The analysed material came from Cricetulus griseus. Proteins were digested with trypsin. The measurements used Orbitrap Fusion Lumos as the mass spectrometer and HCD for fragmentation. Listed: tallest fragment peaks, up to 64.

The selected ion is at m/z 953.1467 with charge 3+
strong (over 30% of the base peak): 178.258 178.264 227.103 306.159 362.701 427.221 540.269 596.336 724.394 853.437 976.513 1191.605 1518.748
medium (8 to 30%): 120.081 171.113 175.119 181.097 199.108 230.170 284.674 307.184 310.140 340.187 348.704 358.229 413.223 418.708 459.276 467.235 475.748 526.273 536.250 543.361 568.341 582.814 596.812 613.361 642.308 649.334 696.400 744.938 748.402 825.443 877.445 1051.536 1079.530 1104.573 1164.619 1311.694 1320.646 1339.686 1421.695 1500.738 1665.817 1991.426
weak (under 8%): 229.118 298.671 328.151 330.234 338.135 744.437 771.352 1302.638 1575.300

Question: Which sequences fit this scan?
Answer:
* [+229.1629]-QTHQEPELFPTESQVEVITEMR | 99%

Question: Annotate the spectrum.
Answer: 120.08 Imm-F, 171.11 PT-CO internal, 175.12 y1, 181.10 PT-H2O internal, 199.11 PT internal, 227.10 EP internal, 229.12 VE internal, 230.17 whole tag, 298.67 b3 2+, 306.16 y2, 310.14 PTE-H2O internal, 328.15 PTE internal, 330.23 a1, 340.19 PEL internal, 358.23 b1, 362.70 b4 2+, 418.71 b5-NH3 2+, 427.22 b5 2+, 459.28 b2, 467.24 b6-NH3 2+, 475.75 b6 2+, 536.25 y4, 540.27 b7 2+, 568.34 a3, 596.34 b3, 596.81 b8 2+, 642.31 PTESQV internal, 649.33 y5, 696.40 a4, 724.39 b4, 748.40 y6, 825.44 a5, 853.44 b5, 877.45 y7, 976.51 y8, 1051.54 a7, 1079.53 b7, 1104.57 y9, 1191.61 y10, 1302.64 y11-H2O, 1311.69 a9, 1320.65 y11, 1339.69 b9, 1421.70 y12, 1500.74 y13-H2O, 1518.75 y13, 1665.82 y14

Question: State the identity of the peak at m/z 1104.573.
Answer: What appears at m/z 1104.573 is y9, namely the last 9 residues (QVEVITEMR), charge 1+.

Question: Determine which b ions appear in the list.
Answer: b1, b2, b3, b4, b5, b6, b7, b8 and b9.

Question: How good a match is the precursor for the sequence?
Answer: Computed m/z 953.1462, giving +0.6 ppm error.